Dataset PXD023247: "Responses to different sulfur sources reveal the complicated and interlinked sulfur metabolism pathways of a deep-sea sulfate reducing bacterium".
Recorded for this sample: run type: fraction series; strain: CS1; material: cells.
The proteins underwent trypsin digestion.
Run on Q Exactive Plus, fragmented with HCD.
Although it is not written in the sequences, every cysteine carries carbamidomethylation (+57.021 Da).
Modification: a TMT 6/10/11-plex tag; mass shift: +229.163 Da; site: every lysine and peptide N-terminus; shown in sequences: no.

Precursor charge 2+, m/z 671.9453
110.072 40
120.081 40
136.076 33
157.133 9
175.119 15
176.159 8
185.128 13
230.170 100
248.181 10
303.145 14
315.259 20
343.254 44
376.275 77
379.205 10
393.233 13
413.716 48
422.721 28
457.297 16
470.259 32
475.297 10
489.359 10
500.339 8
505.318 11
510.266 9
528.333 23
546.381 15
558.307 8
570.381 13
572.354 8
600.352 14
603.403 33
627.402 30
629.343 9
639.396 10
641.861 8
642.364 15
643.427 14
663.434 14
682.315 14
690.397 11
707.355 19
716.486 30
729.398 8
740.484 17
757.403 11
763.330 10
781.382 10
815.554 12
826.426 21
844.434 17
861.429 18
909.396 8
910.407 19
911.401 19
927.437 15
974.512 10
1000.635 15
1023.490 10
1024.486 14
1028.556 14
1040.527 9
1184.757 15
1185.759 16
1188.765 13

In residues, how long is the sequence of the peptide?
Peptide length = 9 residues.

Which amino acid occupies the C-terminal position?
Lysine (K).

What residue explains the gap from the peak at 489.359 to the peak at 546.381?
The residue matching the gap of 57.022 is glycine (G), residue mass 57.021.

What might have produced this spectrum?
LNAVLGGIK 0.99

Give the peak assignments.
y1 376.275 | y2 489.359 | y3 546.381 | y4 603.403 | y5 716.486 | y6 815.554 | y8 1000.635 | b1 343.254 | b2 457.297 | b3 528.333 | b4 627.402 | b5 740.484 | a1 315.259 | a3 500.339 | prec-NH3²⁺ 663.434 | intact tag 230.170

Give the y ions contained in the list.
y1, y2, y3, y4, y5, y6 and y8.

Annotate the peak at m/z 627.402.
Identity of m/z 627.402: b4 - the first 4 residues (LNAV), charge 1+.

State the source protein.
Small ribosomal subunit protein uS2 (rpsB, A0A6P1ZKW0), residues 144 to 152.

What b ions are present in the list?
b1, b2, b3, b4 and b5.